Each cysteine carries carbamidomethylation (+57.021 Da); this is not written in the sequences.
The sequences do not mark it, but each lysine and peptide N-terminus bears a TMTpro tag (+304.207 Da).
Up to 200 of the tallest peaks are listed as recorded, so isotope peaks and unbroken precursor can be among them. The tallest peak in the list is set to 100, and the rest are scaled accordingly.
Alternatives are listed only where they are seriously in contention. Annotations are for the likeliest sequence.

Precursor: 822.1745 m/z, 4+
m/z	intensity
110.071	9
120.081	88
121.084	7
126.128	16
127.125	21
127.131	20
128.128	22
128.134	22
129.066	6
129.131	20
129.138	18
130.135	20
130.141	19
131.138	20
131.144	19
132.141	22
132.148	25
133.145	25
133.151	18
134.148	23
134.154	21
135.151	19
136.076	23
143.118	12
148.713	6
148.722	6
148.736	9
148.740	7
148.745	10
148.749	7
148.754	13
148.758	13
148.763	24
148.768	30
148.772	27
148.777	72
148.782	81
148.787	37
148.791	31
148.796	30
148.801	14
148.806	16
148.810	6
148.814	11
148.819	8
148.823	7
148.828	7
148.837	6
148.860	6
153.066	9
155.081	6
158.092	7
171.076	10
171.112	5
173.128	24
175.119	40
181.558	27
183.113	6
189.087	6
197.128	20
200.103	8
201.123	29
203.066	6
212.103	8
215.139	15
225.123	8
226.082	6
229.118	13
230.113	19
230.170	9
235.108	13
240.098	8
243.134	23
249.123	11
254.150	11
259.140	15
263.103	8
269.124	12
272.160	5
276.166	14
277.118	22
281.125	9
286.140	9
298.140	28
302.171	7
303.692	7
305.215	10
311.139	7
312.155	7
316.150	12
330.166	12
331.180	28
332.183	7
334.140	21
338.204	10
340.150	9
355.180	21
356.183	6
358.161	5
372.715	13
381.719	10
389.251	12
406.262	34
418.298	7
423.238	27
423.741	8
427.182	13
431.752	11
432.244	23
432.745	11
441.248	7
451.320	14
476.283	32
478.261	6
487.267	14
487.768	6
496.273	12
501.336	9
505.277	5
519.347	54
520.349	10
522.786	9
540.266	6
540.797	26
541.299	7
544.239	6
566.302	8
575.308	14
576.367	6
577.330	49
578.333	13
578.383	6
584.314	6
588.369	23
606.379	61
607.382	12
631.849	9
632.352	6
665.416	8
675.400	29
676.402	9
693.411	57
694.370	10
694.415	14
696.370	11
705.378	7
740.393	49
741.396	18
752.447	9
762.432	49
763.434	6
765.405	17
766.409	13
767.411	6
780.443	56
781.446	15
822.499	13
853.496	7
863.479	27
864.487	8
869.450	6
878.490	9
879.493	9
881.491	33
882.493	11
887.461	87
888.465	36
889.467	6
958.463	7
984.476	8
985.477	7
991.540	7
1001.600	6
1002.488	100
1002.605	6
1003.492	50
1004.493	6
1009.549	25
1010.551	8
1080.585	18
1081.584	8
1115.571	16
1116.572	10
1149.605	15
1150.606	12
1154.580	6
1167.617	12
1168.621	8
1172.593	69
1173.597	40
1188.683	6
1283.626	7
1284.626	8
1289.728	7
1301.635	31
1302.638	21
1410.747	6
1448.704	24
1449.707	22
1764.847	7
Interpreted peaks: y1 +R (175.119); y2 +T (276.166); y3 +I (389.251); y4 +S (476.283); y5 +T (577.330); y6 +Y (740.393); y7 +F (887.461); y8 +D (1002.488); y9 +I (1115.571); y10 +G (1172.593); y11 +E (1301.635); y12 +F (1448.704); b1 +T (406.262); b2 +L (519.347); b3 +S (606.379); b4 +S (693.411); b5 +S (780.443); b6 +T (881.491); b7 +Q (1009.549); b8 +A (1080.585); b9 +S (1167.617); y1-NH3 (158.092); y2-NH3 (259.140); y7-H2O (869.450); y8-H2O (984.476); y10-H2O (1154.580); y11-H2O (1283.626); b2-H2O (501.336); b3-H2O (588.369); b4-H2O (675.400); b5-H2O (762.432); b6-H2O (863.479); b7-H2O (991.540); b9-H2O (1149.605); a3 (578.383); a4 (665.416); a5 (752.447); a6 (853.496); int. GI-CO (143.118); int. ST-H2O (171.076); int. GI (171.112); int. LS-CO (173.128); int. LS-H2O (183.113); int. ST (189.087); int. IT-H2O (197.128); int. QA (200.103); int. LS (201.123); int. DS (203.066); int. TQ-H2O (212.103); int. IT (215.139); int. LE-H2O (225.123); int. ID (229.118); int. TQ (230.113); int. DF-CO (235.108); int. LE (243.134); int. FE-CO (249.123); int. ASL-H2O (254.150); int. DF (263.103); int. ASL (272.160); int. FE (277.118); int. GID (286.140); int. IDS-H2O (298.140); int. TSI (302.171); int. FY (311.139); int. SLE-H2O (312.155); int. IDS (316.150); int. SLE (330.166); int. FEG (334.140); int. EID-H2O (340.150); int. EID (358.161); imm F (120.081); imm Y (136.076); cleaved tag (305.215); reporter (126.128); reporter (127.125); reporter (127.131); reporter (128.128); reporter (128.134); reporter (129.131); reporter (129.138); reporter (130.135); reporter (130.141); reporter (131.138); reporter (131.144); reporter (132.141); reporter (132.148); reporter (133.145); reporter (133.151); reporter (134.148); reporter (134.154); reporter (135.151); imm F 13C (121.084); b2 13C (520.349); y5 13C (578.333); b3 13C (607.382); b4-H2O 13C (676.402); b4 13C (694.415); y6 13C (741.396); b5-H2O 13C (763.434); b5 13C (781.446); b6-H2O 13C (864.487); b6 13C (882.493); y7 13C (888.465); y7 13C2 (889.467); y8-H2O 13C (985.477); y8 13C (1003.492); y8 13C2 (1004.493); b7 13C (1010.551); b8 13C (1081.584); y9 13C (1116.572); b9-H2O 13C (1150.606); b9 13C (1168.621); y10 13C (1173.597); y11-H2O 13C (1284.626); y11 13C (1302.638); y12 13C (1449.707)
Candidates:
  TLSSSTQASLEIDSLFEGIDFYTSITR [0.99]
Elemental formula: C139[13C]7H230N32[15N]2O51 | Calculated monoisotopic mass: 3284.6625 Da | Mass error: +2.0 ppm | Source protein: Heat shock 70 kDa protein 1A (HSPA1A, P0DMV8) | Position in protein: 273-299 | Species: Homo sapiens | Observed mass: 3284.669 Da | Order not fixed by the main ion series: L10-L15

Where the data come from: Organism(s): Homo sapiens. Recorded for this sample: strain: HEK293T; material: cell lysate; extract: DBIA-labelled cysteine peptides, streptavidin enrichment. Digestion enzyme: trypsin. Recorded with HCD fragmentation (instrument: Orbitrap Eclipse).